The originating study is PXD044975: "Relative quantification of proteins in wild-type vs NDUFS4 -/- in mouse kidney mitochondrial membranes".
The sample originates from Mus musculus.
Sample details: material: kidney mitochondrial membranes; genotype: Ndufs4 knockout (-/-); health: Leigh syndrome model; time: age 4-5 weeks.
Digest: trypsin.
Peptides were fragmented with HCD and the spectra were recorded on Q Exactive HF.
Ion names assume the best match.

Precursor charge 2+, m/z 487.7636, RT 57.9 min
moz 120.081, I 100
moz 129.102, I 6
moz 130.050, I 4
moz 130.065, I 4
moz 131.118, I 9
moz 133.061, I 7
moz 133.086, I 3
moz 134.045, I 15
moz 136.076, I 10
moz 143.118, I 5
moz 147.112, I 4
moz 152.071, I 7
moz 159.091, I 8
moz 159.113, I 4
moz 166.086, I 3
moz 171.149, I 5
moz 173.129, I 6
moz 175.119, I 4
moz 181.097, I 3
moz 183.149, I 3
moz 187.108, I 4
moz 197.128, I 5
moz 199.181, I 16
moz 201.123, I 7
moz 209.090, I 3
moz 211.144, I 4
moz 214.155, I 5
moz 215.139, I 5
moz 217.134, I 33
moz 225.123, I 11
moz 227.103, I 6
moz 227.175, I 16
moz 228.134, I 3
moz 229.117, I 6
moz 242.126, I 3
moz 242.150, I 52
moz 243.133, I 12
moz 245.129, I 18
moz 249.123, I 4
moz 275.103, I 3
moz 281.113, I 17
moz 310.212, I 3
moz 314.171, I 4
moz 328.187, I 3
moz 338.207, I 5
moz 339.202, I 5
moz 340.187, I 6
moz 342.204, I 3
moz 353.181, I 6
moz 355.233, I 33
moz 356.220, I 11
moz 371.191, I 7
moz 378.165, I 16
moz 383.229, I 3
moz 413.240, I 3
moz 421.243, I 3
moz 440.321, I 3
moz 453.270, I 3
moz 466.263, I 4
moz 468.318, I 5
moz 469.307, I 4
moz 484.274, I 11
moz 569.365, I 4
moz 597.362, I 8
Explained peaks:
mz,ion
134.05,y1 +D
281.11,y2 +F
378.17,y3 +P
242.15,b2 +LQ
355.23,b3 +L
468.32,b4 +L
597.36,b5 +E
225.12,b2-NH3
338.21,b3-NH3
214.16,a2
440.32,a4
569.37,a5
199.18,int(LL-CO)
209.09,int(EP-H2O)
215.14,int(LE-CO)
217.13,int(PF-CO)
227.10,int(EP)
227.18,int(LL)
243.13,int(LE)
245.13,int(PF)
340.19,int(LEP)
356.22,int(LLE)
453.27,int(LLEP)
484.27,int(QLLE)
120.08,imm F
Suggested sequence: LQLLEPFD [0.99]
Elemental formula: C46H71N9O14
Monoisotopic mass: 973.5120 Da
Error: +0.6 ppm
Explained intensity: 70%
Backbone bonds with an ion: 6 of 7
Protein's organism: Mus musculus
Measured neutral mass: 973.513 Da
Peptide ends: one end was not made by the enzyme